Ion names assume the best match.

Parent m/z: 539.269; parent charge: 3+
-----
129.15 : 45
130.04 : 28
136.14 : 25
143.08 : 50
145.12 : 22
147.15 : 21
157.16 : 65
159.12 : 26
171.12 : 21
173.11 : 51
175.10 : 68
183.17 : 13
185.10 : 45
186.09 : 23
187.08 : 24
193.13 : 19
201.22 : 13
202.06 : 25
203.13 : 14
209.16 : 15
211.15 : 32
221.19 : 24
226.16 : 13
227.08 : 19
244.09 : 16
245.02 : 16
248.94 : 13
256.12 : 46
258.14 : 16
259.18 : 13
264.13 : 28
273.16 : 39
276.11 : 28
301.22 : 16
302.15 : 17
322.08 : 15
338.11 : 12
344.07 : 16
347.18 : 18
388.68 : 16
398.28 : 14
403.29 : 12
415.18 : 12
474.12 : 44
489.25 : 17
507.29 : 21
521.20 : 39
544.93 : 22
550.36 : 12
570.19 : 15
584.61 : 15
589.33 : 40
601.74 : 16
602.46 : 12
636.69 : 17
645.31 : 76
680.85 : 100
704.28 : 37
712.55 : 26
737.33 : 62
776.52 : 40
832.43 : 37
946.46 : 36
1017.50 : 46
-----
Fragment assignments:
ion	m/z
b(2)	143.08
y(1)-H2O	157.16
y(1)	175.10
b(3)	256.12
y(2)-NH3	273.16
y(3)	403.29
y(8)++ or y(4)	474.12
y(10)++	544.93
y(5)	589.33
y(11)++	601.74
y(12)++	645.31
y(13)++	680.85
y(6)	704.28
b(15)-H2O++	712.55
y(14)++	737.33
y(7)	832.43
y(8)	946.46
y(9)	1017.50
Potential peptides:
1. AALASNAANKDDAIDR [firm]
PTMs: none
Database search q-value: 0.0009
Peptide ends: one end was not made by the enzyme

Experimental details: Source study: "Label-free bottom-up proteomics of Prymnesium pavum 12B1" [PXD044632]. Material from Prymnesium parvum was analysed. Conditions of this sample: strain: 12B1; material: lyophilized cell pellet; extract: tryptic peptides (urea/SDS lysate). Proteins were digested with trypsin. Setup: Orbitrap Fusion, HCD. The fragment scans are low resolution (about ±0.5 m/z).